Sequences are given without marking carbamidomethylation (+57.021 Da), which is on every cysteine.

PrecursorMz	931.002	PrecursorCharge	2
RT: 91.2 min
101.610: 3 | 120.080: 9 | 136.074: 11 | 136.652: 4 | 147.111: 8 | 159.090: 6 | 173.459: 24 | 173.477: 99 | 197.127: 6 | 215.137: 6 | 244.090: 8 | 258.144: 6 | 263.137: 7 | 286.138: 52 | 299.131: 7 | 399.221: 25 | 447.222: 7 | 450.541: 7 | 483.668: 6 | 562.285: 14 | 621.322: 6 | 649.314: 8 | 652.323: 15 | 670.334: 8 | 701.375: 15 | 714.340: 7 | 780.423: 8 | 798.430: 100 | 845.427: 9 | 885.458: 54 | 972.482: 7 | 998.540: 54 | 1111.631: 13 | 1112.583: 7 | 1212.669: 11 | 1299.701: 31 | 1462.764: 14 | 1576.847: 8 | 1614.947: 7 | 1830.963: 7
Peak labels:
  136.074 immonium Y
  147.111 y1
  197.127 TI-H2O internal
  215.137 TI internal
  258.144 a3
  286.138 b3
  399.221 b4
  562.285 b5
  621.322 a6
  649.314 b6
  652.323 PPQTLD internal
  701.375 y6
  780.423 y7-H2O
  798.430 y7
  845.427 b8-H2O
  885.458 y8
  998.540 y9
  1111.631 y10
  1212.669 y11
  1299.701 y12
  1462.764 y13
Ranked matches: {"DGILYSTILSPPQTLDK": 0.99}
Mods: none
Monoisotopic mass: 1859.9880 Da
Share of listed intensity explained: 66%
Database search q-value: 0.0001
Measured neutral mass: 1859.989 Da
Order not fixed by the main ion series: D1-I3, P12-D16

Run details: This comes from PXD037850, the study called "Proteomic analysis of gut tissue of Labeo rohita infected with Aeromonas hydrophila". Sample origin: Labeo rohita. Experimental condition: material: intestine tissue; treatment: vehicle (PBS injection); time: 48 hours post infection. Proteins were subjected to digestion with trypsin. Run on Orbitrap Fusion, fragmented with HCD.